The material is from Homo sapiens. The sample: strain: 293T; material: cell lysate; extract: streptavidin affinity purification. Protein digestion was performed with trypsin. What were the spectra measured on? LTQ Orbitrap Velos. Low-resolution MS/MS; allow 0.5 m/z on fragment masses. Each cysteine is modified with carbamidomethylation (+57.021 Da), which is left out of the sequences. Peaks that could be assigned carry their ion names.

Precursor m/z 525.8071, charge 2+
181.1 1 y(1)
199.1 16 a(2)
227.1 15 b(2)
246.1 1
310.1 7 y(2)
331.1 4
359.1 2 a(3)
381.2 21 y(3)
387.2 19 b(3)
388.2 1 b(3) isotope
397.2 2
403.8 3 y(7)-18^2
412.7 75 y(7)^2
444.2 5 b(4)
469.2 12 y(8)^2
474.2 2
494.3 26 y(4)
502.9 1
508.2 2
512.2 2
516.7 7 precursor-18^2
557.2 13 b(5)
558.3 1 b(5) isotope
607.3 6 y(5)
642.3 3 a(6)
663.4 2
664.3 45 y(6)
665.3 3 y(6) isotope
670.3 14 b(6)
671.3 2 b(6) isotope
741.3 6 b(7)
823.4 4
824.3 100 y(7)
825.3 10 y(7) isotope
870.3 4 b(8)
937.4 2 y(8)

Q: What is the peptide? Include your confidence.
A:
  LLCGLLAER[Label:13C(6)] | near certain, 99%

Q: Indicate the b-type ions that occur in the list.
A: b2, b3, b4, b5, b6, b7 and b8.

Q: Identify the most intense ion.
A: Assignment for m/z 824.3: y(7), i.e. the last 7 residues (CGLLAER), charge 1+.